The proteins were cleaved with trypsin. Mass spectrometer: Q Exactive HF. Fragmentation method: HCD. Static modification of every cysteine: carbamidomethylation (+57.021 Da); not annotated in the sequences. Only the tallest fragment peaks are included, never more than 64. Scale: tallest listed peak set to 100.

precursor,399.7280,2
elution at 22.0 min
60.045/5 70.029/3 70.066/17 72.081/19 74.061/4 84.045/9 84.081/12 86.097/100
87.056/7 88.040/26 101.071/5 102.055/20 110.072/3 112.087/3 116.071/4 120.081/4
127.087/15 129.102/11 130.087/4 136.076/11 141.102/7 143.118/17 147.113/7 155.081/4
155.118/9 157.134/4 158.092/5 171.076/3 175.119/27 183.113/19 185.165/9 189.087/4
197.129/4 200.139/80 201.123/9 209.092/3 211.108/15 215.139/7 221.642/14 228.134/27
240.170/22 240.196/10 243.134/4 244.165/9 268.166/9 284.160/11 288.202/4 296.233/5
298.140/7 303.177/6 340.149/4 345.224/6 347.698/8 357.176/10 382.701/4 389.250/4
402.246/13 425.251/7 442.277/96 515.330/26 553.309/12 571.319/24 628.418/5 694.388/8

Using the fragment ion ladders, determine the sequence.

For precursor m/z 399.7280 and charge 2+: neutral mass 797.441 Da.

y ions: C-terminus first, starting mass water plus a proton (19.018):
y1 175.119: +156.101 = R
y2 288.202: +113.083 = L/I
y3 345.224: +57.022 = G
y4 442.277: +97.053 = P
y5 571.319: +129.042 = E
From the final y ion to the whole peptide (MH+): 227.13 = a gap that could be A + R, or L/I + N, or Q + V

The b ladder begins at 1.007 (a proton) and is read from the N-terminus:
b2 228.134: +227.127 = a gap that could be A + R, or L/I + N, or Q + V
b3 357.176: +129.042 = E

Putting the steps together: (227.127 Da)EPGLR. This is not a full sequence. I and L are not distinguished.

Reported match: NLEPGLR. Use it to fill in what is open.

Gap 227.127 -> NL (227.127)
The peptide's calculated mass is 797.440 Da.

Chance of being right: 99%
Annotated peaks:
y1 175.12
y2 288.20
y3 345.22
y4 442.28
y4^2+ 221.64
y5 571.32
b2 228.13
b3 357.18
y1-NH3 158.09
y4-NH3 425.25
y5-H2O 553.31
b2-NH3 211.11
b3-NH3 340.15
a1 87.06
a2 200.14
int(PG-CO) 127.09
int(PG) 155.08
int(LE-CO) 215.14
int(LE) 243.13
int(PGL) 268.17
P immonium 70.07
E-H2O immonium 84.05
L/I immonium 86.10
E immonium 102.06
R-NH3 immonium 112.09